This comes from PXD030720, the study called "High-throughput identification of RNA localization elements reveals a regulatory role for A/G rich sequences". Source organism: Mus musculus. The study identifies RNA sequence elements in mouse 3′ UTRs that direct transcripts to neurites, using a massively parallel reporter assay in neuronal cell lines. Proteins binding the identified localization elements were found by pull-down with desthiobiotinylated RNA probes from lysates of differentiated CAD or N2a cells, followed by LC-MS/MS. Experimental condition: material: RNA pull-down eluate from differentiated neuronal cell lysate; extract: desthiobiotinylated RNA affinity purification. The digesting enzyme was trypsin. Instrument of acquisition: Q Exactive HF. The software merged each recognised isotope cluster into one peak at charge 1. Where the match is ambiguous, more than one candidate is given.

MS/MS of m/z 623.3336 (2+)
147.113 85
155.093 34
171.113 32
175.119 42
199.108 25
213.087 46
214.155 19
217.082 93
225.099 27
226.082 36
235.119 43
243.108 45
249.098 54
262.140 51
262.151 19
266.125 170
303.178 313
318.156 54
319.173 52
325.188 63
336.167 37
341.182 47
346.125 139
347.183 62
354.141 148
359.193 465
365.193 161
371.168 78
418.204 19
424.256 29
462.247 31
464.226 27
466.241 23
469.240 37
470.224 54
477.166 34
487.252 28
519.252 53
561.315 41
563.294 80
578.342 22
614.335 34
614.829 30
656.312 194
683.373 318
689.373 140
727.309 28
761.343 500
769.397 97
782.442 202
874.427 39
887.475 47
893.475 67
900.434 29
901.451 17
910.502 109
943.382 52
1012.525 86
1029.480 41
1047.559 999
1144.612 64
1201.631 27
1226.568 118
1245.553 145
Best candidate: TPHQVPVQPDK (0.99)
Modified residues: none
Formula: C55H88N16O17
Explained intensity: 54%
Backbone bonds with an ion: 9 of 10
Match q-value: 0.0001
Protein match: Pre-mRNA cleavage complex 2 protein Pcf11 (Pcf11, G3X9Z4)
Neutral mass: 1244.653 Da
Ions assigned:
  147.113 y1
  262.140 y2
  359.193 y3
  487.252 y4
  683.373 y6
  782.442 y7
  910.502 y8
  1047.559 y9
  1144.612 y10
  199.108 b2
  336.167 b3
  464.226 b4
  563.294 b5
  887.475 b8
  341.182 y3-H2O
  469.240 y4-H2O
  470.224 y4-NH3
  893.475 y8-NH3
  318.156 b3-H2O
  171.113 a2
  213.087 internal PD
  235.119 internal PH
  266.125 internal HQ
  325.188 internal QVP
  365.193 internal HQV
  424.256 internal QVPV
  462.247 internal PHQV